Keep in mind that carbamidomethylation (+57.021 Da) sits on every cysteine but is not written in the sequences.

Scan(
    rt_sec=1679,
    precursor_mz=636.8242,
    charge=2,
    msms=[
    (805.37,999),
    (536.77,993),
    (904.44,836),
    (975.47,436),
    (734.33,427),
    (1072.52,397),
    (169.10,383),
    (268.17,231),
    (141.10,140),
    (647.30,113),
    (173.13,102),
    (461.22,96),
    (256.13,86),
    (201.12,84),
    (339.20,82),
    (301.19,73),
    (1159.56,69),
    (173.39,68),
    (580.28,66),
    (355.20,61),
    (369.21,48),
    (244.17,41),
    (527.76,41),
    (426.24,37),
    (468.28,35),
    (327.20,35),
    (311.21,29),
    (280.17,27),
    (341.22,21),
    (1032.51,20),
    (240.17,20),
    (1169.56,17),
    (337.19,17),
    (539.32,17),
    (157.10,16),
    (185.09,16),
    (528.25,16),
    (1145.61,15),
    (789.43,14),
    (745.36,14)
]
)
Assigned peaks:
ion	m/z
y2 +PK	244.17
y3 +G	301.19
y4 +C	461.22
y5 +W	647.30
y6 +S	734.33
y7 +A	805.37
y8 +V	904.44
y9 +A	975.47
y10 +P	1072.52
y10^2+	536.77
y11 +S	1159.56
y11^2+	580.28
b2 +IS	201.12
b4 +PA	369.21
b5 +V	468.28
b6 +A	539.32
y10-H2O^2+	527.76
y10-NH3^2+	528.25
b3-H2O	280.17
a2	173.13
a4	341.22
internal PA-CO	141.10
internal SP-CO	157.10
internal PA	169.10
internal SP	185.09
internal SPA	256.13
internal PAV	268.17
internal PAVA	339.20
internal SPAV	355.20
internal PAVAS	426.24
Candidate peptides:
1. ISPAVASWCGPK | 99%
Modified residues: only the fixed ones
Formula: C57H89N15O16S
Matched intensity: 96%
Cleavages seen: 10 of 11
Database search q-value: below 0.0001
From protein: Periplasmic binding protein domain-containing protein (FEAC_28220, A0A0D8FQN3)
Precursor neutral mass: 1271.634 Da

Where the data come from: The sample was sourced from Ferrimicrobium acidiphilum DSM 19497. Digestion was done with trypsin. Acquisition details: instrument Orbitrap Fusion, fragmentation HCD.